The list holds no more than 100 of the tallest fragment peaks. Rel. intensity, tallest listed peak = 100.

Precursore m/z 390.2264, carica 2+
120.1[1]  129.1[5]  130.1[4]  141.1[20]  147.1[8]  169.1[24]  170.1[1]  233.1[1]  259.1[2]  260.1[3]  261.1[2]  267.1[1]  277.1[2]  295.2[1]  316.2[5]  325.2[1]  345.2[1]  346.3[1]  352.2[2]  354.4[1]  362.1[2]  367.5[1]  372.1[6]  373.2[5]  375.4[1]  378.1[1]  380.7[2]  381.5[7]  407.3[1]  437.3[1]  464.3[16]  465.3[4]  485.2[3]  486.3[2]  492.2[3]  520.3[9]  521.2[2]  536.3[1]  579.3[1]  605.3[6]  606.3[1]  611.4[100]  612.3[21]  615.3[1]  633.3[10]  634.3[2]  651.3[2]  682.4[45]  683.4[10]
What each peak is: 611.4 = y5, 682.4 = y6, 169.1 = b2, 612.3 = y5 isotope, 141.1 = a2, 464.3 = y4, 683.4 = y6 isotope, 633.3 = b6, 520.3 = b5, 147.1 = y1, 605.3 = a6, 316.2 = b3, 373.2 = b4, 129.1 = y1-H2O, 465.3 = y4 isotope, 492.2 = a5, 260.1 = y2, 634.3 = b6 isotope, 521.2 = b5 isotope
Likeliest peptide: PAFGFLK
Confidence in the match: confident
Other possibilities: -
Modifications: none
Calculated monoisotopic mass: 778.4378 Da
Error: +0.6 ppm
Matched intensity: 83%
Backbone bonds with an ion: 6 of 6
Observed mass: 778.438 Da
Peptide ends: one end was not made by the enzyme

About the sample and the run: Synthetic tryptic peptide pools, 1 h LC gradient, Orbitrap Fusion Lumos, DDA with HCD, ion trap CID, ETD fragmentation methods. Sample conditions: run type: standard; material: synthetic tryptic peptide pool. Fragmentation | CID. Fragment tolerance: 0.5 m/z. No biological sample was used; the peptides were synthesised.